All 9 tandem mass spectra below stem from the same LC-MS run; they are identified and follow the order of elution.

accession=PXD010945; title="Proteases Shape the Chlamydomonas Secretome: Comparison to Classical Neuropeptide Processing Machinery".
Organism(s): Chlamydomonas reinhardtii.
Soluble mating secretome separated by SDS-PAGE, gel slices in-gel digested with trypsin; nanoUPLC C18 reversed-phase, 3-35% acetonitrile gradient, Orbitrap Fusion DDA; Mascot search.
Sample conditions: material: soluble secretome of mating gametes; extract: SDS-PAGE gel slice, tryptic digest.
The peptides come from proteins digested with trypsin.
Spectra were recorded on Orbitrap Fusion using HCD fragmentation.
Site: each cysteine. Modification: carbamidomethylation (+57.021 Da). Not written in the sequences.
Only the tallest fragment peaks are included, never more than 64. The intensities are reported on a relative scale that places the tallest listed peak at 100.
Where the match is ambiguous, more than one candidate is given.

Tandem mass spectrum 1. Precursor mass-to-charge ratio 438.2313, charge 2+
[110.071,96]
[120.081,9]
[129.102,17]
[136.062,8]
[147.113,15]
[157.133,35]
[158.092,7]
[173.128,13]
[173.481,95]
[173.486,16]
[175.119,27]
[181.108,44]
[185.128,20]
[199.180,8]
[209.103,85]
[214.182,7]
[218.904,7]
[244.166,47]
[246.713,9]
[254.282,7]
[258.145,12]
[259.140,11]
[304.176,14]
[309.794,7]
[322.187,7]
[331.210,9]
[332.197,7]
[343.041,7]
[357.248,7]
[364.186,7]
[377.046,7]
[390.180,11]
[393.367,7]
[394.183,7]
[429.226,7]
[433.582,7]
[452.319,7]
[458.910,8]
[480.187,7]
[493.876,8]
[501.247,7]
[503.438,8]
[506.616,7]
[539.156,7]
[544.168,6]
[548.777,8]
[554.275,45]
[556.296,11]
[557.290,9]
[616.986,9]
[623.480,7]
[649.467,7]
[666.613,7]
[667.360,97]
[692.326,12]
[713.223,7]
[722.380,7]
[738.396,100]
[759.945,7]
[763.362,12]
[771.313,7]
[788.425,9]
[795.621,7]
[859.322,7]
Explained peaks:
H immonium	110.071
F immonium	120.081
int(AI-CO)	157.133
y1-NH3	158.092
y1	175.119
a2	181.108
int(AI)	185.128
b2	209.103
y2-NH3	259.140
b3-H2O	304.176
b3	322.187
int(AIF)	332.197
y3-NH3	390.180
parent-H2O++	429.226
y4	554.275
y5	667.360
y6	738.396
Candidate peptides:
#1 HAIFMTR (prob. 0.99)

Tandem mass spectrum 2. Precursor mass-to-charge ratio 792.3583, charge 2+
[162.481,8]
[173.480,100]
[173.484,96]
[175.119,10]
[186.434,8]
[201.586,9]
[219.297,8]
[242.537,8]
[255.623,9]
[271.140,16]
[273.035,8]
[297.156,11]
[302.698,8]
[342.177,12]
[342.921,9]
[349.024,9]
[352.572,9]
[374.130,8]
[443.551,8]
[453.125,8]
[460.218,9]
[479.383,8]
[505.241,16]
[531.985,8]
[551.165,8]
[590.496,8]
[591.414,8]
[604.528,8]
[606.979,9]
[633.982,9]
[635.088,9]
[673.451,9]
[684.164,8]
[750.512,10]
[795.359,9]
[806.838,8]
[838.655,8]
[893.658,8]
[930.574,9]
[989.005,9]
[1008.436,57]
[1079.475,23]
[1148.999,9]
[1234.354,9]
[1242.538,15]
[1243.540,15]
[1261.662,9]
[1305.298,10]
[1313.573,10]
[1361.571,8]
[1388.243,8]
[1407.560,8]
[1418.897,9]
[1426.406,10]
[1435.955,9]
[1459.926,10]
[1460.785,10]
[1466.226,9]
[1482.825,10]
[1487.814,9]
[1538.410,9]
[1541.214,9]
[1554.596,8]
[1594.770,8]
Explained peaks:
y1	175.119
b4	271.140
b5	342.177
b6	505.241
y10	1008.436
b12	1079.475
y12	1242.538
y12 iso1	1243.540
y13	1313.573
Candidate peptides:
#1 GAAAAYAPDAGYEGSGR (prob. 0.90)

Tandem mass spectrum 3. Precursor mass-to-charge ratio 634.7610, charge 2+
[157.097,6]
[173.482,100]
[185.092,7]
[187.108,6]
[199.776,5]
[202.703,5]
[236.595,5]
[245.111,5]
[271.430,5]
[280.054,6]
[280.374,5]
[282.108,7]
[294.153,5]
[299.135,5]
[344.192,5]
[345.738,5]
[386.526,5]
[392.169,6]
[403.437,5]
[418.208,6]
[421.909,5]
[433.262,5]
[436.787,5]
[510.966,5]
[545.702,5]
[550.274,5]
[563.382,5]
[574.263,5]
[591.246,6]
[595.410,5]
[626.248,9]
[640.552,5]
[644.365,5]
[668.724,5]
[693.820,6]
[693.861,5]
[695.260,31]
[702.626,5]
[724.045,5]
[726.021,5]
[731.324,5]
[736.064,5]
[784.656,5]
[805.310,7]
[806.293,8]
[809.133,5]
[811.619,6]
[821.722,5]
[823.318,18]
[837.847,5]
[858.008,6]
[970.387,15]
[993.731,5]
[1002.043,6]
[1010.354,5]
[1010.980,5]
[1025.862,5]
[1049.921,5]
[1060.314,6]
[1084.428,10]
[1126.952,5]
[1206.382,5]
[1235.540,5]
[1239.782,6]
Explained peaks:
a2	157.097
b2	185.092
b3-NH3	282.108
b3	299.135
y3	392.169
b5	574.263
y10++	591.246
parent-NH3++	626.248
y6	695.260
y7-H2O	805.310
y7-NH3	806.293
y7	823.318
y8	970.387
y9	1084.428
Candidate peptides:
#1 SPNFQGMDCGR (prob. 0.99)

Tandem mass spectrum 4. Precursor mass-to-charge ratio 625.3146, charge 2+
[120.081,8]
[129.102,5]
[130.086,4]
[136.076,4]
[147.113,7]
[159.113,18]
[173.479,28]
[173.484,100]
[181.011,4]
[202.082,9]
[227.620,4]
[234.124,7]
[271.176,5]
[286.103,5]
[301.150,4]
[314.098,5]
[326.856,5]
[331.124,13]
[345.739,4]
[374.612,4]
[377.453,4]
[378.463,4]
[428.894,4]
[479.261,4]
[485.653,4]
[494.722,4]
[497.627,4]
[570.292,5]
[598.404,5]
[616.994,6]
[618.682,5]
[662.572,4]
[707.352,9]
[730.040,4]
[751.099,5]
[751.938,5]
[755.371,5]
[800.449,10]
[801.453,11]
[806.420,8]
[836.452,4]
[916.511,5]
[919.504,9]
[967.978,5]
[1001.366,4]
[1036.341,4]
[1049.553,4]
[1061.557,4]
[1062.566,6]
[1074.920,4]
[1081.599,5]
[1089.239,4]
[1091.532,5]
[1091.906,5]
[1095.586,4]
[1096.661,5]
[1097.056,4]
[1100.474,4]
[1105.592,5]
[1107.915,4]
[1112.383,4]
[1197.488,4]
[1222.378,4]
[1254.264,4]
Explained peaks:
F immonium	120.081
y1-H2O	129.102
y1-NH3	130.086
y1	147.113
b2	202.082
b3-NH3	314.098
b3	331.124
y4	570.292
y5	707.352
y6	806.420
y7	919.504
Candidate peptides:
#1 SNEIVHEFFK (prob. 0.99)

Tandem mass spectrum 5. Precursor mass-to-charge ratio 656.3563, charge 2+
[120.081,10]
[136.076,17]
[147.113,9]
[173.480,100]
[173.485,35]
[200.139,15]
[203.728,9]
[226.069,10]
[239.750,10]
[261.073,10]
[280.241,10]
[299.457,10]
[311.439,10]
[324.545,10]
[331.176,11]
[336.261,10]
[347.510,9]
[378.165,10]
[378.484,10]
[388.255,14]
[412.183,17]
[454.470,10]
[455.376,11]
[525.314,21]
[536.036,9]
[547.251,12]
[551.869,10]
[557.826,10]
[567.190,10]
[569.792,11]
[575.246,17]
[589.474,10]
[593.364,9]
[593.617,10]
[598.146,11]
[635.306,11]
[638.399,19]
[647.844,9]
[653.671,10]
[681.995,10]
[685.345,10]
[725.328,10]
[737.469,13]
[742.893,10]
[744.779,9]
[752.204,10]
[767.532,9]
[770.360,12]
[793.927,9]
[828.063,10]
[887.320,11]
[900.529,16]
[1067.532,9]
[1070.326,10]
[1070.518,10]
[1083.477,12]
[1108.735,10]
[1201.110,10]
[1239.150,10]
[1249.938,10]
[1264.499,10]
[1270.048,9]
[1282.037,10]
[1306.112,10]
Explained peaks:
Y immonium	136.076
y1	147.113
y2-H2O	200.139
y4	388.255
b4	412.183
y5	525.314
a5	547.251
b5	575.246
y6	638.399
parent-NH3++	647.844
y7	737.469
y8	900.529
Candidate peptides:
#1 (pyro)-QSVNYVIHGLAK (prob. 0.99)

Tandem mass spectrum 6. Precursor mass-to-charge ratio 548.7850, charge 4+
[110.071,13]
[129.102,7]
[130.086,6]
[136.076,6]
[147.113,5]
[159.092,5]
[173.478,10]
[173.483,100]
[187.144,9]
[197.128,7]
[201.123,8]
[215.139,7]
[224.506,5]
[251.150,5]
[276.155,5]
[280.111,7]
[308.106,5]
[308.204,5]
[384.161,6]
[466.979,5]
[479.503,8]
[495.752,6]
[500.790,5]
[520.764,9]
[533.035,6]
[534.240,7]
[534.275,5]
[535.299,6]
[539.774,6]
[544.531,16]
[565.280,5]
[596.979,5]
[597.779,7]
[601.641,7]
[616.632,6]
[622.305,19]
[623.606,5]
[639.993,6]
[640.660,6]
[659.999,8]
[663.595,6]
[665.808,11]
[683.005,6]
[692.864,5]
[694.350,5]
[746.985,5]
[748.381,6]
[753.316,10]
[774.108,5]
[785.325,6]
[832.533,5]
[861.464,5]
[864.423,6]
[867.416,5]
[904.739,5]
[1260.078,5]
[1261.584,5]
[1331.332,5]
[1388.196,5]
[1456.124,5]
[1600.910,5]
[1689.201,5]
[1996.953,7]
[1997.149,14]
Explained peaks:
H immonium	110.071
y1-H2O	129.102
y1-NH3	130.086
Y immonium	136.076
y1	147.113
a2	187.144
b2-H2O	197.128
b2	215.139
y2	276.155
y15++++	466.979
y4	534.240
parent-NH3++++	544.531
y15+++	622.305
y16+++	659.999
y10++	665.808
y14++	864.423
y7-CH4SO	867.416
Candidate peptides:
#1 LTLHGLVQHYVM(ox)LHEEEK (prob. 0.90)

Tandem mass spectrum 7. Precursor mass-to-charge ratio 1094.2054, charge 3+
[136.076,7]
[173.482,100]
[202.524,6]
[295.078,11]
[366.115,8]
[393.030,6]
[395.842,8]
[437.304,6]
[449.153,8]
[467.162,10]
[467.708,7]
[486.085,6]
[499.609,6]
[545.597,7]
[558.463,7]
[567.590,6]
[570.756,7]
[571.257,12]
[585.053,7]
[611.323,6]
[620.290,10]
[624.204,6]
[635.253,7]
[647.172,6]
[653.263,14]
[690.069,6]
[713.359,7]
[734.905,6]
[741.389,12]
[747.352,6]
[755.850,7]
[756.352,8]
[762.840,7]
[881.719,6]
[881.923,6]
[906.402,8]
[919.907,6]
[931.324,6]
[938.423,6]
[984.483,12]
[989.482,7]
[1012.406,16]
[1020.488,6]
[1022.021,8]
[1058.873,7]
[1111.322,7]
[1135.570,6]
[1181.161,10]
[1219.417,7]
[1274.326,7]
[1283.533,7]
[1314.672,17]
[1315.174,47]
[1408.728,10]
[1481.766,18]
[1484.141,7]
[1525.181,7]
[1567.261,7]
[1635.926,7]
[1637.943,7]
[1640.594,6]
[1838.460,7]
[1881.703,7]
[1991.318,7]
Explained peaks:
Y immonium	136.076
b2	295.078
b3	366.115
b4-H2O	449.153
b4	467.162
b6-H2O	635.253
b6	653.263
y14++	741.389
b9	906.402
y9	984.483
y26++	1314.672
y26++ iso1	1315.174
y14	1481.766
Candidate peptides:
#1 M(ox)M(ox)ATSVPGVYAVGDVAAFPLTSVATGQESHVR (prob. 0.90)

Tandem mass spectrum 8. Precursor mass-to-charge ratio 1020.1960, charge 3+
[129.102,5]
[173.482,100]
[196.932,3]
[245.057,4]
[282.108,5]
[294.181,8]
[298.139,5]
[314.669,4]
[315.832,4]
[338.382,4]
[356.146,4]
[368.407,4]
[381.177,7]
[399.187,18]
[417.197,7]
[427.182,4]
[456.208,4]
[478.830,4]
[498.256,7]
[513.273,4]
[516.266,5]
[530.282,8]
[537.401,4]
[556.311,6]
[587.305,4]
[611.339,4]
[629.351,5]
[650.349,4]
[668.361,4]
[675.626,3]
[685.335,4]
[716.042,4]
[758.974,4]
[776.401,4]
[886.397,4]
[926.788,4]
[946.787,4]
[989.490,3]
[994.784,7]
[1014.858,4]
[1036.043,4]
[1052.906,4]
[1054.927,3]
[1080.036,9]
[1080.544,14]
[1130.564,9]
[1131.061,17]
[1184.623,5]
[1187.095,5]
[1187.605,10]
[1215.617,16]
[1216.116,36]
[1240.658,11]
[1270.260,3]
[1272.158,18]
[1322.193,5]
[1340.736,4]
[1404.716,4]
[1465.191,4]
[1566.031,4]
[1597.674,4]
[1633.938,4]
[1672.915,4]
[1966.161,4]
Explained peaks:
y1-H2O	129.102
y2	294.181
b3-H2O	298.139
int(PEE)	356.146
b4-H2O	399.187
b4	417.197
int(PEEA)	427.182
b5-H2O	498.256
b5	516.266
y4	556.311
b6-H2O	611.339
b6	629.351
b7-H2O	668.361
y19++	1080.036
y19++ iso1	1080.544
y20++	1130.564
y20++ iso1	1131.061
y21++	1187.095
y21++ iso1	1187.605
y22++	1215.617
y22++ iso1	1216.116
y23++	1272.158
y12	1404.716
Candidate peptides:
#1 VDTTVLGLTPEEAAEKPYIASM(ox)GIYVFK (prob. 0.90)

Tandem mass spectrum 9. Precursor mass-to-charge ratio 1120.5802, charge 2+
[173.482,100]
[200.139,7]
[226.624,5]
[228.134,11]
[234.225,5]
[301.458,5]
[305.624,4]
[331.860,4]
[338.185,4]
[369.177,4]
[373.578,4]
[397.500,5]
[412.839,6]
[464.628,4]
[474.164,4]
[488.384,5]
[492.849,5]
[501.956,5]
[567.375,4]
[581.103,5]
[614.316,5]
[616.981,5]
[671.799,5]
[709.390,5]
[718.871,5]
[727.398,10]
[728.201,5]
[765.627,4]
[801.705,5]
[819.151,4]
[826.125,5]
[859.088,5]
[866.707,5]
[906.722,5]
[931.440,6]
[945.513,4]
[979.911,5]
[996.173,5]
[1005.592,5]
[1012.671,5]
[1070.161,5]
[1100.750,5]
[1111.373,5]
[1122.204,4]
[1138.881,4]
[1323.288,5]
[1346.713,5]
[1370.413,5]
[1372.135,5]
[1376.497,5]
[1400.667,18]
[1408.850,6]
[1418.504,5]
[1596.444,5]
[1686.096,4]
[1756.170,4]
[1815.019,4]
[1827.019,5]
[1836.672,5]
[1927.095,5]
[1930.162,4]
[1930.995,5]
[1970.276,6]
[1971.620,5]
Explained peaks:
a2	200.139
b2	228.134
b4-NH3	369.177
b6	614.316
b7-H2O	709.390
b7	727.398
y9	931.440
y13	1400.667
Candidate peptides:
#1 NIASLDLLPQLMEGDASVEPK (prob. 0.90)